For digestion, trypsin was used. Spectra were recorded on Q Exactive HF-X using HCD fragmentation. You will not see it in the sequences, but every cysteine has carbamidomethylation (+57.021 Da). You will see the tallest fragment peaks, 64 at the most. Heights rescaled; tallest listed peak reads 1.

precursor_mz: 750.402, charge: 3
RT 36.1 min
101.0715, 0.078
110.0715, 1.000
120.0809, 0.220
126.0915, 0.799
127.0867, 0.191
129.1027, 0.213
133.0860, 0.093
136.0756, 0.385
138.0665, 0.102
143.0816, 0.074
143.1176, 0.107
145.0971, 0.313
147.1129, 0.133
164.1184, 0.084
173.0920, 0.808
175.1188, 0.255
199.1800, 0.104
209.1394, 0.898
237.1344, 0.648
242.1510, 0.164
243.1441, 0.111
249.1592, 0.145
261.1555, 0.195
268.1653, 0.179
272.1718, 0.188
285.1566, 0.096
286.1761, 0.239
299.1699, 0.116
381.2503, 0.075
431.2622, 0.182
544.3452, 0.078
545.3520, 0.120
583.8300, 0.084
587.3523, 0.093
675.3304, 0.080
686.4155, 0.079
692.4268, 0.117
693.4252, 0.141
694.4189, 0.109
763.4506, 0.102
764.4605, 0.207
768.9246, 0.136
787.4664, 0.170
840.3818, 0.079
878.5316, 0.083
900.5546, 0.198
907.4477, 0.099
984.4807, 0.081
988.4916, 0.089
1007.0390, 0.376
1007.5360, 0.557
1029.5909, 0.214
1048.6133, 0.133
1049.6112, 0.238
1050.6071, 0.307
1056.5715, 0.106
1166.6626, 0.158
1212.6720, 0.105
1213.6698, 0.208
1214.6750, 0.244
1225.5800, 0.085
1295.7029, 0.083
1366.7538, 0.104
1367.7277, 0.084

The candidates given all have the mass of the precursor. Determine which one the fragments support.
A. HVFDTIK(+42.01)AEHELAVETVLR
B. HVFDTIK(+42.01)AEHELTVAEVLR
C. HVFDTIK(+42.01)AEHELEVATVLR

Option B, HVFDTIK(+42.01)AEHELTVAEVLR. Looking at matched b and y ions, we get 13 for A, 15 for B and 13 for C.

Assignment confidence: confident, 99%
Peak annotations: y1 = 175.1188, y5 = 587.3523, y6 = 686.4155, y7 = 787.4664, y8 = 900.5546, y9 = 1029.5909, y10 = 1166.6626, y10++ = 583.8300, y11 = 1295.7029, y12 = 1366.7538, y13++ = 768.9246, y17++ = 1007.0390, y18++ = 1056.5715, b2 = 237.1344, b11++ = 675.3304, a2 = 209.1394, H immonium = 110.0715, F immonium = 120.0809, K(ac)-NH3 immonium = 126.0915, K(ac) immonium = 143.1176, y17++ isotope = 1007.5360